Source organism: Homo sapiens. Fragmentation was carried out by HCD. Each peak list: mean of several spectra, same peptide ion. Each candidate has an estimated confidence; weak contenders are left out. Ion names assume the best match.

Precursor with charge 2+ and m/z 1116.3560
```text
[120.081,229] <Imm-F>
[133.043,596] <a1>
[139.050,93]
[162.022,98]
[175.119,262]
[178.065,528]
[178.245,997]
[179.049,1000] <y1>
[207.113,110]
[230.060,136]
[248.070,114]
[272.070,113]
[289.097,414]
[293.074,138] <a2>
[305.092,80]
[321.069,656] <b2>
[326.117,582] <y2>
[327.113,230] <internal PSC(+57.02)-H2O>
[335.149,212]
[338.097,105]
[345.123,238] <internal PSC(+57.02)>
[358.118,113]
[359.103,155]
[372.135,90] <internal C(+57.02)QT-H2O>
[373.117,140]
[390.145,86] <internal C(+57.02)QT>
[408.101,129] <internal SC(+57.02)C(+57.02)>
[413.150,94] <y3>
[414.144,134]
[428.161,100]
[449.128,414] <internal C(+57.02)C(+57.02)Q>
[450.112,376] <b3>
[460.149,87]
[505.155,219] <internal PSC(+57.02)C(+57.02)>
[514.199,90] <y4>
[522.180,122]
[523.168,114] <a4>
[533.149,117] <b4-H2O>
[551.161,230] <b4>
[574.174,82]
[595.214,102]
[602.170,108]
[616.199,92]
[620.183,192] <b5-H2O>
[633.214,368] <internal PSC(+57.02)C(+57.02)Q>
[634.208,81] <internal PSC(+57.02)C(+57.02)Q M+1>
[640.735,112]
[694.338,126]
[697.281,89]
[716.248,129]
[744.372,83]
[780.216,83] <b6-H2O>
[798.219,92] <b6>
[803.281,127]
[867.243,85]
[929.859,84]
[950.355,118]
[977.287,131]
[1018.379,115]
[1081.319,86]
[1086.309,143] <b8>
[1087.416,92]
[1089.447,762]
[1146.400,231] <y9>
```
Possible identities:
1. C(+57.02)C(+57.02)ETSC(+57.02)C(+57.02)QPSC(+57.02)C(+57.02)QTSFC(+57.02) | 99%
PTMs: carbamidomethylation on C1, carbamidomethylation on C2, carbamidomethylation on C6, carbamidomethylation on C7, carbamidomethylation on C11, carbamidomethylation on C12 and carbamidomethylation on C17 | Formula: C81H126N26O34S7 | Calculated monoisotopic mass: 2230.6975 Da | Matched intensity: 51% | Residues whose order the peaks leave open: S5-C6, C7-Q8, P9-Q13